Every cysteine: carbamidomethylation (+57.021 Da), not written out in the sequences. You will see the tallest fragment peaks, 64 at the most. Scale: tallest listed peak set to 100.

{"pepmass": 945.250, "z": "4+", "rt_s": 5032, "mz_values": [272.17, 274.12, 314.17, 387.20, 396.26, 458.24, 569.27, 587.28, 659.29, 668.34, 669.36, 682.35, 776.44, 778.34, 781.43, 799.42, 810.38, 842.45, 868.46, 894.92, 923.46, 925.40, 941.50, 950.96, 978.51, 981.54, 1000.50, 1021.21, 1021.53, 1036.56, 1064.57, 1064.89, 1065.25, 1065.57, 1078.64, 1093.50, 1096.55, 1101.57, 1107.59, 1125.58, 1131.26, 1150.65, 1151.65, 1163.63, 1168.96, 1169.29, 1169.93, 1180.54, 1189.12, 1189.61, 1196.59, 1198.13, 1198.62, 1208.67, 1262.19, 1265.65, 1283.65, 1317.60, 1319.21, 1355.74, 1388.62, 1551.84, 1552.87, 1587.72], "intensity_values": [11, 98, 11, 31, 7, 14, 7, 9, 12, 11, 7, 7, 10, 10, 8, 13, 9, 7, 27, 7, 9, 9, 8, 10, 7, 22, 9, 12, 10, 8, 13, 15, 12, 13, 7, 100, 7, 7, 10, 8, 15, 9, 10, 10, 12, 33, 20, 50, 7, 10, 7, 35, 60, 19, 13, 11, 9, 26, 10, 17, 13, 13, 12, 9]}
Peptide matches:
* SWLAELQQWLKPGLKVLSIAQAHSPAFSCEQVR | 99%
Molecular formula: C172H269N47O47S | Calculated monoisotopic mass: 3776.9825 Da | Matched intensity: 61% | Cleavages seen: 15 of 32 | Source protein: Monocyte differentiation antigen CD14 (CD14, P08571) | Organism: Homo sapiens | Measured neutral mass: 3776.971 Da | Residues whose order the peaks leave open: S1-W2, L6-Q8, W9-L10, P12-K15, L17-I19, A20-Q21, P25-F27, S28-R33
Explained peaks:
b2: 274.12
internal LAE: 314.17
b3: 387.20
internal LKPG: 396.26
b4: 458.24
b5-H2O: 569.27
b5: 587.28
y11²⁺: 659.29
b6-H2O: 682.35
y6: 778.34
y25³⁺: 941.50
y17²⁺: 950.96
y18²⁺: 1000.50
y28³⁺: 1064.57
y9: 1093.50
y29³⁺: 1107.59
y30³⁺: 1131.26
y31³⁺: 1168.96
y31³⁺ iso1: 1169.29
y10: 1180.54
y22-H2O²⁺: 1189.12
y22-NH3²⁺: 1189.61
y22²⁺: 1198.13
y22²⁺ iso1: 1198.62
y23²⁺: 1262.19
y11: 1317.60
y12: 1388.62
y14: 1587.72

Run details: Source organism: Homo sapiens. Experimental condition: material: urine; method: MStern blot, Q Exactive, 75 min gradient, DDA. The proteins had been digested by trypsin. Precursor fragmentation: HCD.